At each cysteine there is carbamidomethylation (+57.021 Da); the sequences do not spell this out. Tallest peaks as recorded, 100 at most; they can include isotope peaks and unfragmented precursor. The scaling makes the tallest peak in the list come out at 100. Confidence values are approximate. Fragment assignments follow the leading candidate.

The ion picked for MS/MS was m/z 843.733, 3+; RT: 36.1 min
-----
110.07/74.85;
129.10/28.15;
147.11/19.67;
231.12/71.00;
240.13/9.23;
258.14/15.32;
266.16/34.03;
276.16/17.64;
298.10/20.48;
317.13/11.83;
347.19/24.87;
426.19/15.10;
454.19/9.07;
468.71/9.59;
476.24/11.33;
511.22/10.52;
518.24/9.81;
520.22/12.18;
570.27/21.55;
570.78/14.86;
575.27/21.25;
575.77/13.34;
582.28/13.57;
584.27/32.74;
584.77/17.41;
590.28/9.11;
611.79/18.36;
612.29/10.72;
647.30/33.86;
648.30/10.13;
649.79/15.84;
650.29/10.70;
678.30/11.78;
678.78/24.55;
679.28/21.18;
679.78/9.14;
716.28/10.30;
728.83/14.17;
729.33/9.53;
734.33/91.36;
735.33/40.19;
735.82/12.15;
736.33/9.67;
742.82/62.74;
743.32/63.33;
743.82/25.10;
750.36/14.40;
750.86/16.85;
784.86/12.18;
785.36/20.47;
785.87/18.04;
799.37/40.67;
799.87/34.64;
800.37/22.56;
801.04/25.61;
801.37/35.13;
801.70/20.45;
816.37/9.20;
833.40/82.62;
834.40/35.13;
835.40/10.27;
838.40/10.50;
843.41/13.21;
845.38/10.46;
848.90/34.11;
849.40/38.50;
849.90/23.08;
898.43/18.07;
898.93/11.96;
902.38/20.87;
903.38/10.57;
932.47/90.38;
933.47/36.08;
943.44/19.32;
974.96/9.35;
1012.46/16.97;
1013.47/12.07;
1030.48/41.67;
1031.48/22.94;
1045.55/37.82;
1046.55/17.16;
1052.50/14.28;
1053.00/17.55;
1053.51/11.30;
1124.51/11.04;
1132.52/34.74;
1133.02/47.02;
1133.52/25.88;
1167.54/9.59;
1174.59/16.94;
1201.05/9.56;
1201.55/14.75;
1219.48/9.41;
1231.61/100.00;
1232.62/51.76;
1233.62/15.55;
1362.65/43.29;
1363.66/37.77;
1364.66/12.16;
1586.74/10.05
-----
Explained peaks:
ion	m/z
y1 +K	147.11
y2 +E	276.16
y3 +A	347.19
y4 +E	476.24
y5 +N	590.28
y6 +G	647.30
y7 +S	734.33
y8 +V	833.40
y9 +V	932.47
y10 +I	1045.55
y11 +E	1174.59
y12 +G	1231.61
y13 +M	1362.65
y14++ +H	750.36
y15 +S	1586.74
y20++	1052.50
y21++ +C	1132.52
y22++ +H	1201.05
y22+++	801.04
b2 +KH	266.16
b3 +C	426.19
b5 +GV	582.28
b8 +FDV	943.44
b9 +S	1030.48
b10 +H	1167.54
b10++	584.27
b11++ +M	649.79
b12++ +G	678.30
b13++ +E	742.82
b14++ +I	799.37
b15++ +V	848.90
b16++ +V	898.43
y1-H2O	129.10
y2-H2O	258.14
y8-NH3	816.37
y15-NH3++	785.36
b9-H2O	1012.46
b10-H2O++	575.27
int. HC	298.10
int. CGV	317.13
int. HCGV	454.19
immonium H	110.07
b10-H2O++ isotope	575.77
b10++ isotope	584.77
y6 isotope	648.30
b11++ isotope	650.29
y7 isotope	735.33
y7 2nd isotope	736.33
b13++ isotope	743.32
b13++ 2nd isotope	743.82
y14++ isotope	750.86
y15-NH3++ isotope	785.87
b14++ isotope	799.87
b14++ 2nd isotope	800.37
y22+++ isotope	801.37
y22+++ 2nd isotope	801.70
y8 isotope	834.40
y8 2nd isotope	835.40
b15++ isotope	849.40
b15++ 2nd isotope	849.90
b16++ isotope	898.93
y9 isotope	933.47
b9-H2O isotope	1013.47
b9 isotope	1031.48
y10 isotope	1046.55
y20++ isotope	1053.00
y20++ 2nd isotope	1053.51
y21++ isotope	1133.02
y21++ 2nd isotope	1133.52
y22++ isotope	1201.55
y12 isotope	1232.62
y12 2nd isotope	1233.62
y13 isotope	1363.66
y13 2nd isotope	1364.66
Candidate sequences:
* KHCGVFDVSHMGEIVVSGNEAEK [confident]
Modified residues: only the fixed ones
Chemical formula: C107H169N31O36S2
Cleavages seen: 19 of 22
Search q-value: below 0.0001
Taxon: Prevotella intermedia
Neutral mass: 2528.177 Da
Order not fixed by the main ion series: G4-V5, F6-V8

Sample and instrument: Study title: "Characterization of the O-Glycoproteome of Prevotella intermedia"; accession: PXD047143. The sample was taken from Prevotella intermedia ATCC 25611 = DSM 20706. The sample: strain: ATCC 25611. The protease here was trypsin. Note that the instrument was Orbitrap Fusion Lumos.